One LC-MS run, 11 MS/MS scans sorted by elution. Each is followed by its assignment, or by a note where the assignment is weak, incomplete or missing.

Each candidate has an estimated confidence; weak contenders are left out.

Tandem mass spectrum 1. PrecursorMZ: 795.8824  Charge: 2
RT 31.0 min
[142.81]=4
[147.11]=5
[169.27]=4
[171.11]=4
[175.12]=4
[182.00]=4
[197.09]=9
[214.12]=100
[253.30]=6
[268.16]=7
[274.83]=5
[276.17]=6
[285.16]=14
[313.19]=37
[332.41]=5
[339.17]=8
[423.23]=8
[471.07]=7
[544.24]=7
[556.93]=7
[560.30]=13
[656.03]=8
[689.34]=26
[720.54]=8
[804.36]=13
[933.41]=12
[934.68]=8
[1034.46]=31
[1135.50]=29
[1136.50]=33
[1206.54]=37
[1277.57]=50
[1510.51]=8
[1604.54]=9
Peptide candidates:
* VNVAATTEDEHFTR as its M+1 isotope 0.99
Mods: none; Molecular formula: C67H104N20O25; Monoisotopic mass: 1588.7481 Da; Share of listed intensity explained: 80%; Bonds covered: 12 of 13; Residues whose order the peaks leave open: V1-N2
Interpreted peaks:
171.11	int VA
175.12	y1
197.09	b2-NH3
214.12	b2
276.17	y2
285.16	int NVA
313.19	b3
423.23	y3
560.30	y4
689.34	y5
804.36	y6
933.41	y7
1034.46	y8
1135.50	y9
1136.50	y9 iso1
1206.54	y10
1277.57	y11

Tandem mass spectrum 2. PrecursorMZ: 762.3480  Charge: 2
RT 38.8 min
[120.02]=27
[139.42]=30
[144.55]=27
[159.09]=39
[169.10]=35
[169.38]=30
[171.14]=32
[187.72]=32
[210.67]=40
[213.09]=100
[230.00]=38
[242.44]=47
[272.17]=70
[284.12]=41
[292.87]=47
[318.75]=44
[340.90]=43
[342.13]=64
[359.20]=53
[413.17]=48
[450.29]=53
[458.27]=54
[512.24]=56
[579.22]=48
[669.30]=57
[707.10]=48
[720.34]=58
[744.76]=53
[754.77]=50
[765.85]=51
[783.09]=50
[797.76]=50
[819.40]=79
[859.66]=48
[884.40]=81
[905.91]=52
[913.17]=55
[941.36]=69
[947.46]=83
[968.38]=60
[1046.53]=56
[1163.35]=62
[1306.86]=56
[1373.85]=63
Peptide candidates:
* APDEVQYM(ox)DVSPR as its M+1 isotope 0.99
Mods: oxidation on M8; Molecular formula: C64H99N17O24S; Monoisotopic mass: 1521.6770 Da; Share of listed intensity explained: 31%; Bonds covered: 8 of 12; Residues whose order the peaks leave open: A1-P2, Q6-Y7, M8-D9, P12-R13
Interpreted peaks:
169.10	b2
272.17	y2
284.12	b3
342.13	int PDE
359.20	y3
413.17	b4
458.27	y4
512.24	b5
720.34	y6
819.40	y7-CH4SO
947.46	y8-CH4SO
1046.53	y9-CH4SO

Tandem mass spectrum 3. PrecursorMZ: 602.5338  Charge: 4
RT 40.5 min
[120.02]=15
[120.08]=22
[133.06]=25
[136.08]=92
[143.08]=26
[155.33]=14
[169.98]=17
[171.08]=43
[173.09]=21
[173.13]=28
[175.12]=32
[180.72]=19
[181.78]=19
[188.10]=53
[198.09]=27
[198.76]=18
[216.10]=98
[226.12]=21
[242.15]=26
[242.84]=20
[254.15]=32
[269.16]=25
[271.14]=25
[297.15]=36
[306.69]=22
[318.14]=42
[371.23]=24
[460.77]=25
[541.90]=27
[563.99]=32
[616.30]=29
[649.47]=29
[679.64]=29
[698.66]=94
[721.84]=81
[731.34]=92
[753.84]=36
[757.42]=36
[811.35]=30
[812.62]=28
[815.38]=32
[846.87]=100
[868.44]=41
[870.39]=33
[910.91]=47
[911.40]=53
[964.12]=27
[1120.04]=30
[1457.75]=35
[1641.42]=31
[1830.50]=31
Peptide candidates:
* NTVGTLQADFRAEHADM(ox)AESAR as its M+1 isotope 0.90
Mods: oxidation on M17; Molecular formula: C98H156N32O37S; Monoisotopic mass: 2405.1030 Da; Share of listed intensity explained: 33%; Bonds covered: 6 of 21; Residues whose order the peaks leave open: N1-T2, V3-L6, F10-A21
Interpreted peaks:
120.08	immonium F
175.12	y1
188.10	a2
198.09	b2-H2O
216.10	b2
297.15	b3-H2O
371.23	int VGTL
616.30	y6-CH4SO
721.84	y13-CH4SO^2+
753.84	y13^2+
811.35	y14^2+
846.87	y15^2+
910.91	y16^2+

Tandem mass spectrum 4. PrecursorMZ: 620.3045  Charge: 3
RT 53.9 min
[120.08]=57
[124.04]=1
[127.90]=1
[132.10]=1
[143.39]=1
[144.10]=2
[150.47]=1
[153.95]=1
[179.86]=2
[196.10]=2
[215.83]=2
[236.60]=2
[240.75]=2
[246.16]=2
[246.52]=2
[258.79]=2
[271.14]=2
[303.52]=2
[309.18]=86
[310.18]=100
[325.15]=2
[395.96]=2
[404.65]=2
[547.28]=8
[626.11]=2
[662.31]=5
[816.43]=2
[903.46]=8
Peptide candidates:
* AAQAAAVDDAAGALDTAEAR as its M+1 isotope 0.90
Mods: none; Molecular formula: C75H124N24O31; Monoisotopic mass: 1856.8864 Da; Share of listed intensity explained: 9%; Bonds covered: 5 of 19; Residues whose order the peaks leave open: A1-Q3, A4-A11, G12-L14, T16-E18, A19-R20
Interpreted peaks:
246.16	y2
271.14	b3
325.15	b4-NH3
547.28	y5
662.31	y6
903.46	y9

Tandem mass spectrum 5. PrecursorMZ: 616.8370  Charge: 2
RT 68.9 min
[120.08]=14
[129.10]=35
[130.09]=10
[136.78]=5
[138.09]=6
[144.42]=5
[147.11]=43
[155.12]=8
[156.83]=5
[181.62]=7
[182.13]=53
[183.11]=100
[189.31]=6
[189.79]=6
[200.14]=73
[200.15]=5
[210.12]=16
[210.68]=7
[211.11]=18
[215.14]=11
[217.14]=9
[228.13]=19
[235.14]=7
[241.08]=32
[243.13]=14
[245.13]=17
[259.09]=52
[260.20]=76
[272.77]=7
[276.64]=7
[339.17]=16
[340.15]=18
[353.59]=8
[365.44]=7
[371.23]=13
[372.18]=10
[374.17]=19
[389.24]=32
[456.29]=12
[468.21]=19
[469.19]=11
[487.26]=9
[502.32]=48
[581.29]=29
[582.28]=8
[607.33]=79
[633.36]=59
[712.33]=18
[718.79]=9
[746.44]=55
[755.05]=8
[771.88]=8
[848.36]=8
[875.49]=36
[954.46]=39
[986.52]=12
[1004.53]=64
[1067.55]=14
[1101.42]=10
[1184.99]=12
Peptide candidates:
* QVEELMLELK as its M+1 isotope 0.99
Mods: none; Molecular formula: C54H94N12O18S; Monoisotopic mass: 1230.6530 Da; Share of listed intensity explained: 76%; Bonds covered: 8 of 9; Residues whose order the peaks leave open: Q1-V2
Interpreted peaks:
129.10	y1-H2O
130.09	y1-NH3
147.11	y1
200.14	a2
210.12	b2-H2O
211.11	b2-NH3
215.14	int EL-CO
217.14	int LM-CO
228.13	b2
241.08	int EE-H2O
243.13	int EL
245.13	int LM
259.09	int EE
260.20	y2
339.17	b3-H2O
340.15	b3-NH3
371.23	y3-H2O
372.18	int EEL
374.17	int ELM
389.24	y3
468.21	b4-H2O
469.19	b4-NH3
487.26	int ELML
502.32	y4
581.29	b5-H2O
582.28	b5-NH3
607.33	precursor-H2O^2+
633.36	y5
712.33	b6-H2O
746.44	y6
875.49	y7
954.46	b8-H2O
986.52	y8-H2O
1004.53	y8
1067.55	b9-H2O

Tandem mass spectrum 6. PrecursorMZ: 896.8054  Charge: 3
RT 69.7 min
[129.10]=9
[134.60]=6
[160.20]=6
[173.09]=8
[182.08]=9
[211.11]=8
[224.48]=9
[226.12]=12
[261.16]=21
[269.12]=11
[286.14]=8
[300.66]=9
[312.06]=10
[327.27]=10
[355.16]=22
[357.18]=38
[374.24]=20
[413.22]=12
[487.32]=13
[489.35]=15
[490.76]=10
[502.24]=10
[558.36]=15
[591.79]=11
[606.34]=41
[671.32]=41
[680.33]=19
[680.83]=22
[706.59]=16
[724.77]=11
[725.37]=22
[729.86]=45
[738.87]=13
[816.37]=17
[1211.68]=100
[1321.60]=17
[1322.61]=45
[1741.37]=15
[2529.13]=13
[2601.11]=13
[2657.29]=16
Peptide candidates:
* IPNTHLVM(ox)HGSSSVPQEWLAIINK as its M+1 isotope 0.60
Interpreted peaks:
129.10	y1-H2O
226.12	int PQ
261.16	y2
355.16	int PQE
374.24	y3
487.32	y4
558.36	y5
606.34	y10^2+
680.33	b13-H2O^2+
680.83	b13-NH3^2+
725.37	int PQEWLA
729.86	b14-H2O^2+
738.87	b14^2+
1211.68	y10

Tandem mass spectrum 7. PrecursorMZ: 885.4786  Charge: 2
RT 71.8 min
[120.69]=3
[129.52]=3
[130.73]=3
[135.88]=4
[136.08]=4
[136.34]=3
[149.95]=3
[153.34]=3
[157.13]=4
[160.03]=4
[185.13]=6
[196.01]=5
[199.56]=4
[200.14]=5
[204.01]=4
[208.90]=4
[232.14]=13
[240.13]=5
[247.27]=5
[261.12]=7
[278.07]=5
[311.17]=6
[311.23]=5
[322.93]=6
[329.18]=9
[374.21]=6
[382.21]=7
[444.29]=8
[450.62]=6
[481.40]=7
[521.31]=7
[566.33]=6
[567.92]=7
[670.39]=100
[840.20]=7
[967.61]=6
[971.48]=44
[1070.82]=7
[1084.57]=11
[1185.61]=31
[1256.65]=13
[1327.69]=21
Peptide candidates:
* LAGSIAATIGEDPELVGR as its M+1 isotope 0.99
Mods: none; Molecular formula: C76H129N21O27; Monoisotopic mass: 1767.9367 Da; Share of listed intensity explained: 65%; Bonds covered: 10 of 17; Residues whose order the peaks leave open: L1-A2, G3-S4, G10-D12, P13-E14, L15-V16, G17-R18
Interpreted peaks:
157.13	a2
185.13	b2
232.14	y2
311.17	b4-H2O
329.18	b4
444.29	y4
566.33	b7-H2O
670.39	y6
971.48	y9
1084.57	y10
1185.61	y11
1256.65	y12
1327.69	y13

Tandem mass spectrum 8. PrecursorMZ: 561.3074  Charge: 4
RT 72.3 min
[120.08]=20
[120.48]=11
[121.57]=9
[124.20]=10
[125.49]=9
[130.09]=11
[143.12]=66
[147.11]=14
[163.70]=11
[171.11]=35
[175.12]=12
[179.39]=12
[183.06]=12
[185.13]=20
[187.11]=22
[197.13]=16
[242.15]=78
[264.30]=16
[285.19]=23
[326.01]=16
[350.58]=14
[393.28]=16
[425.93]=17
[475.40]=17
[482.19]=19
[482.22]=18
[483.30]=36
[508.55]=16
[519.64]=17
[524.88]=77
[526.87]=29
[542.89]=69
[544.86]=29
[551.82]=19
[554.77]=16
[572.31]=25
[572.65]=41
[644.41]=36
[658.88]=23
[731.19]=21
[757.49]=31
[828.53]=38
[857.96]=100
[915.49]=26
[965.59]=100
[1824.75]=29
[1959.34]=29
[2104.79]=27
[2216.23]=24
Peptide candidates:
* AGLAVDPESADLHHALGLSLVR as its M+1 isotope 0.90
Mods: none; Molecular formula: C98H161N29O31; Monoisotopic mass: 2240.1913 Da; Share of listed intensity explained: 41%; Bonds covered: 9 of 21; Residues whose order the peaks leave open: A1-L3, A4-V5, P7-L12, G17-V21
Interpreted peaks:
175.12	y1
242.15	b3
285.19	y5-H2O^2+
483.30	y9^2+
551.82	y10^2+
572.31	y16^3+
572.65	y16^3+ iso1
644.41	y6
757.49	y7
828.53	y8
857.96	y16^2+
915.49	y17^2+
965.59	y9

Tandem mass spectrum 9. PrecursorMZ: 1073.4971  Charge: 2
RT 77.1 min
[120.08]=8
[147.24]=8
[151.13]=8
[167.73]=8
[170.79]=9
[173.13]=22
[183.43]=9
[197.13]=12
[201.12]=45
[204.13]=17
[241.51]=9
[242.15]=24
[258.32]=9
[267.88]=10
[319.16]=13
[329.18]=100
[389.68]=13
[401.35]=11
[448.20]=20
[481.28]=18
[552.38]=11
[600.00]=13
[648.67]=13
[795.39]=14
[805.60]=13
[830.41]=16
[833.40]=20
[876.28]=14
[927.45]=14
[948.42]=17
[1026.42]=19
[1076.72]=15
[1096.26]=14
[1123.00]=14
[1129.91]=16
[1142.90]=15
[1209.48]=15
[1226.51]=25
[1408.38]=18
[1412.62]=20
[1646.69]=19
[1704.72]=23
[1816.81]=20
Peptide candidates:
* SIQLGFSSVM(ox)MDGSLQEDGK as its M+1 isotope 0.50
* SIQLGFSSVMM(ox)DGSLQEDGK as its M+1 isotope 0.50
Interpreted peaks for the leading candidate:
120.08	immonium F
173.13	a2
201.12	b2
204.13	y2
242.15	int IQ
319.16	y3
329.18	b3
448.20	y4
481.28	b5-H2O
833.40	y8
948.42	y9
1209.48	y11-NH3
1226.51	y11
1412.62	y13
1646.69	y15
1816.81	y17

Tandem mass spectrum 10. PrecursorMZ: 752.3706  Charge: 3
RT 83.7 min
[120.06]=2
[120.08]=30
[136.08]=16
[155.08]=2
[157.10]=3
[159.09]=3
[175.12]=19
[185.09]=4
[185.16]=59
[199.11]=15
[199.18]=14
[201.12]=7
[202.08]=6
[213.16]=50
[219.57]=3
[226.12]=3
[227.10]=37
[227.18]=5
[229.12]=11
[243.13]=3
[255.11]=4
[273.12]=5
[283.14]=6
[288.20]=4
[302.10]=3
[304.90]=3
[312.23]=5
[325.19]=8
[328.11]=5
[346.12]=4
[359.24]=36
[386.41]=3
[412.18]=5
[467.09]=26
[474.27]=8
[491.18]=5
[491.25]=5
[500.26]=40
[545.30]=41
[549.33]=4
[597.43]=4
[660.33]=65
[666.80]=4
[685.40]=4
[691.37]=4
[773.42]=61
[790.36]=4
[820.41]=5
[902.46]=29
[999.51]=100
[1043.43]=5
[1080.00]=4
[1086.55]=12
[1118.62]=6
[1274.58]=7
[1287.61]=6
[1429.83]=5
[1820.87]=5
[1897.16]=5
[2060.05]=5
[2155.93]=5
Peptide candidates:
* VLVEDTYFSNSPEIDADALR as its M+1 isotope 0.99
Mods: none; Molecular formula: C99H152N24O36; Monoisotopic mass: 2253.0801 Da; Share of listed intensity explained: 81%; Bonds covered: 14 of 19; Residues whose order the peaks leave open: V1-L2, E4-Y7, S9-N10
Interpreted peaks:
120.08	immonium F
136.08	immonium Y
157.10	int SP-CO
175.12	y1
185.09	int SP
185.16	a2
199.11	int PE-CO
201.12	int VE-CO
202.08	int SN
213.16	b2
227.10	int PE
229.12	int VE
243.13	int EI
288.20	y2
302.10	int DAD
312.23	b3
328.11	int EDT-H2O
346.12	int EDT
359.24	y3
412.18	int TYF
474.27	y4
491.25	y9-H2O^2+
500.26	y9^2+
545.30	y5
660.33	y6
773.42	y7
820.41	b7
902.46	y8
999.51	y9
1086.55	y10
1287.61	y12

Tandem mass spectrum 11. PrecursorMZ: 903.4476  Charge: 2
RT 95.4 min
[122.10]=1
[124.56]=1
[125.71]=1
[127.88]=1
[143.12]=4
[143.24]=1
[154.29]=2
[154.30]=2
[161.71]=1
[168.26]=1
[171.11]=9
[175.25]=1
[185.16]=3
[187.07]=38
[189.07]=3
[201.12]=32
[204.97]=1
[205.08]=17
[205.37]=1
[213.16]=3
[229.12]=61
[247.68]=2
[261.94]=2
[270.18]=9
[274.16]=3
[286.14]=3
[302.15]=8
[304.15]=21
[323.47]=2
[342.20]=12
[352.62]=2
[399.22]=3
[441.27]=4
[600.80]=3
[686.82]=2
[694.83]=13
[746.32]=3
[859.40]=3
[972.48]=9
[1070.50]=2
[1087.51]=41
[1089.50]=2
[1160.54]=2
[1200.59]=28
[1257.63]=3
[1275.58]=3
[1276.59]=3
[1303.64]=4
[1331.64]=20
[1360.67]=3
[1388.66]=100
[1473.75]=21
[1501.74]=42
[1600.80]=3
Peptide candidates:
* DLLVMREDDIMGIVEG as its M+1 isotope 0.99
Mods: none; Molecular formula: C76H129N19O27S2; Monoisotopic mass: 1803.8747 Da; Share of listed intensity explained: 91%; Bonds covered: 10 of 15; Residues whose order the peaks leave open: D1-L2, M5-D8, E15-G16
Interpreted peaks:
143.12	int GI-CO
171.11	int GI
185.16	int LV-CO
187.07	y2-H2O
189.07	int MG
201.12	a2
205.08	y2
213.16	int LV
229.12	b2
270.18	int GIV
286.14	y3-H2O
302.15	int IMG
304.15	y3
342.20	b3
399.22	y4-H2O
441.27	b4
600.80	b10^2+
694.83	b12^2+
972.48	b8
1087.51	b9
1200.59	b10
1303.64	a11
1331.64	b11
1360.67	a12
1388.66	b12
1473.75	a13
1501.74	b13
1600.80	b14

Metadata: Organism of origin: Candidatus Thiodictyon syntrophicum str. Cad16. Protein cleavage by trypsin. Data were collected with HCD fragmentation on Q Exactive.